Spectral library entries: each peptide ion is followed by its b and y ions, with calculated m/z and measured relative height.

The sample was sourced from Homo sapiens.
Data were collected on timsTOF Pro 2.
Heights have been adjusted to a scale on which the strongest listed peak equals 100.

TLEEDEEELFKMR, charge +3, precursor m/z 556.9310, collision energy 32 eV
306.159	100	y_2
434.254	92	y_3
476.750	20	y_7(2+)
541.271	71	y_8(2+)
581.323	54	y_4
598.784	50	y_9(2+)
663.306	80	y_10(2+)
694.407	62	y_5
717.294	40	b_6
727.827	93	y_11(2+)
784.369	55	y_12(2+)
823.449	99	y_6
952.492	34	y_7
1081.535	43	y_8
1196.562	36	y_9
1325.604	26	y_10

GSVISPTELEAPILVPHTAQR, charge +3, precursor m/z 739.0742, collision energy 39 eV
244.129	26	b_3
303.178	91	y_2
355.191	95	y_6(2+)
357.213	53	b_4
374.215	44	y_3
444.245	36	b_5
475.262	37	y_4
566.335	54	y_10(2+)
601.854	52	y_11(2+)
612.321	26	y_5
666.375	35	y_12(2+)
709.374	100	y_6
722.917	27	y_13(2+)
771.388	26	b_8
787.438	15	y_14(2+)
808.442	19	y_7
837.962	23	y_15(2+)
884.472	33	b_9
886.489	56	y_16(2+)
921.504	20	b_18(2+)
921.526	38	y_8
930.005	56	y_17(2+)
986.547	31	y_18(2+)
1013.515	25	b_10
1084.552	41	b_11
1131.663	87	y_10
1202.700	43	y_11
1294.689	18	b_13
1331.743	28	y_12

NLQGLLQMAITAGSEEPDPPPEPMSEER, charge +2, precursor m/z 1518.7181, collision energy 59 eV
767.441	45	b_7
969.519	87	b_9
1082.603	32	b_10
1168.530	100	y_10
1254.688	54	b_12
1311.709	91	b_13
1638.695	77	y_14
1656.826	49	b_16

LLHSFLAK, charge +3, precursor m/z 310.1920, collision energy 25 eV
218.150	100	y_2
331.234	53	y_3
351.700	65	y_6(2+)
364.234	59	b_3
451.266	39	b_4
478.302	49	y_4
565.334	74	y_5
598.335	31	b_5
702.393	35	y_6

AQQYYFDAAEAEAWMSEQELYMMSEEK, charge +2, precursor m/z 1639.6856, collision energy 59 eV
492.230	100	y_4
654.288	7	b_5
1030.458	30	y_8
1058.458	16	b_9
1187.500	38	b_10
1644.697	42	b_14

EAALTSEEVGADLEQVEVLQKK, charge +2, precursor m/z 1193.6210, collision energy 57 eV
516.350	80	y_4
615.419	35	y_5
744.461	34	y_6
831.373	72	b_8
930.441	29	b_9
1058.500	78	b_11
1328.742	66	y_11
1456.801	100	y_13

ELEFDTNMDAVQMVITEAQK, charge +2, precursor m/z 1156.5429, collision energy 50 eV
346.208	38	y_3
372.177	38	b_3
475.251	59	y_4
519.245	56	b_4
576.299	67	y_5
634.272	28	b_5
689.383	47	y_6
735.320	28	b_6
788.451	100	y_7
849.362	57	b_7
919.492	41	y_8
980.403	56	b_8
1047.550	48	y_9
1095.430	48	b_9
1146.619	46	y_10
1166.467	54	b_10
1217.656	57	y_11
1265.535	69	b_11
1332.683	37	y_12
1393.594	44	b_12
1463.723	7	y_13
1577.766	48	y_14